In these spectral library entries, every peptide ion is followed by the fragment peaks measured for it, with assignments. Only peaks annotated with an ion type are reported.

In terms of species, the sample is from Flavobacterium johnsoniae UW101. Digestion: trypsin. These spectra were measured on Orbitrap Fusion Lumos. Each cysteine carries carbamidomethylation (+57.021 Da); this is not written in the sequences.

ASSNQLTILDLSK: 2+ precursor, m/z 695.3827
129.102 = 41% y1-H2O
131.081 = 12% a2
147.113 = 16% y1
159.076 = 16% b2
187.144 = 12% internal LT-CO
197.128 = 19% internal LT-H2O
199.180 = 8% internal IL-CO
202.082 = 12% internal SN
215.139 = 17% internal LT
227.176 = 9% internal IL
234.145 = 28% y2
243.109 = 10% internal NQ
330.142 = 14% internal SNQ
342.203 = 12% internal ILD
347.230 = 23% y3
360.153 = 11% b4
443.252 = 12% internal TILD
462.257 = 35% y4
471.184 = 14% b5-NH3
575.341 = 46% y5
688.425 = 37% y6
789.473 = 100% y7
902.557 = 57% y8
1013.591 = 15% y9-NH3
1030.610 = 15% y9
Certainty: 99%